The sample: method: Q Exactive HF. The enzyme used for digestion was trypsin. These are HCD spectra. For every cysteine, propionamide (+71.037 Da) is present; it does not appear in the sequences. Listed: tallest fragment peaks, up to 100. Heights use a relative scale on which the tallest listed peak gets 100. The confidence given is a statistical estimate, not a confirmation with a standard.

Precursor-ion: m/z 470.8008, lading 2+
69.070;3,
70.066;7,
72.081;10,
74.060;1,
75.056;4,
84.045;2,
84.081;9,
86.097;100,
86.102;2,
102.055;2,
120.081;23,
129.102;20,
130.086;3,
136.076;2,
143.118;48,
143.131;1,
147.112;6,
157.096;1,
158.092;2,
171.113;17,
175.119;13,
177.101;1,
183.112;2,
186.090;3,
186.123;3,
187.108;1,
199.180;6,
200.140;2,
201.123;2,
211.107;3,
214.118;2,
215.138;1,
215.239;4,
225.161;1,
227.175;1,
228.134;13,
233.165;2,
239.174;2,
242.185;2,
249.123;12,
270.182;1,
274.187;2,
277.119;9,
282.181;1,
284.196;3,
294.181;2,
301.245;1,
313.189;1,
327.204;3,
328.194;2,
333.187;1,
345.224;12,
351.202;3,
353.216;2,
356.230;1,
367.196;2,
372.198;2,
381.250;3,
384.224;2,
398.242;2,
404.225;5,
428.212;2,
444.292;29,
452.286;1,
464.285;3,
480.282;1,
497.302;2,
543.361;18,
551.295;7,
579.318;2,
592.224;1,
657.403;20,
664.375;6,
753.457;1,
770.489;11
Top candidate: GILNVVAVR - 99%
Modified residues: none | Calculated monoisotopic mass: 939.5866 Da | Mass error: +0.5 ppm | Backbone bonds with an ion: 7 of 8 | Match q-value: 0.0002 | Neutral mass: 939.587 Da | Order taken from the database: G1-I2
Marked peaks: 86.097 -> imm L/I; 143.118 -> a2+; 444.292 -> y4+; 657.403 -> y6+; 543.361 -> y5+; 171.113 -> b2+; 228.134 -> internal-LN; 175.119 -> y1+; 345.224 -> y3+; 770.489 -> y7+; 72.081 -> imm V; 199.180 -> internal-IL-CO; 284.196 -> b3+; 186.123 -> internal-NV-CO; 327.204 -> internal-LNV; 158.092 -> y1-NH3+; 274.187 -> y2+; 214.118 -> internal-NV; 200.140 -> internal-LN-CO; 398.242 -> b4+; 384.224 -> internal-NVVA; 328.194 -> y3-NH3+; 497.302 -> b5+; 270.182 -> internal-VVA; 313.189 -> internal-NVV; 227.175 -> internal-IL; 753.457 -> y7-NH3+; 480.282 -> b5-NH3+